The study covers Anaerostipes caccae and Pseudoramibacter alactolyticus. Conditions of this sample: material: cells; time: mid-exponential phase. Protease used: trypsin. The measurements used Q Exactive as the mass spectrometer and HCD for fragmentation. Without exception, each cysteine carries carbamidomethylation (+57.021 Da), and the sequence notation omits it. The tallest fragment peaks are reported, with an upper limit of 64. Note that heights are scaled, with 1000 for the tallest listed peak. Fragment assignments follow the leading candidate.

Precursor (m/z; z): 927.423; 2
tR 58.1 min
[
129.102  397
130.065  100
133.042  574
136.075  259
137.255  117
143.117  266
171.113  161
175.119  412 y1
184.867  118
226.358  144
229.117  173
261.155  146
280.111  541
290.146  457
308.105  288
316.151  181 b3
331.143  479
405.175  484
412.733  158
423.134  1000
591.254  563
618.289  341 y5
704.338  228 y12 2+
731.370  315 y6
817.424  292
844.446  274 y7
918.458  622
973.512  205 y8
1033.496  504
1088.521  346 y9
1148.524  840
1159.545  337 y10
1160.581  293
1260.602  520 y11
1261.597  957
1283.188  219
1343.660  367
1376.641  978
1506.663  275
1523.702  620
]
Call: SDIMM[Oxidation]TADELLDQAER, 65% or SDIM[Oxidation]MTADELLDQAER, 25%
Species: Pseudoramibacter alactolyticus; Observed mass: 1852.831 Da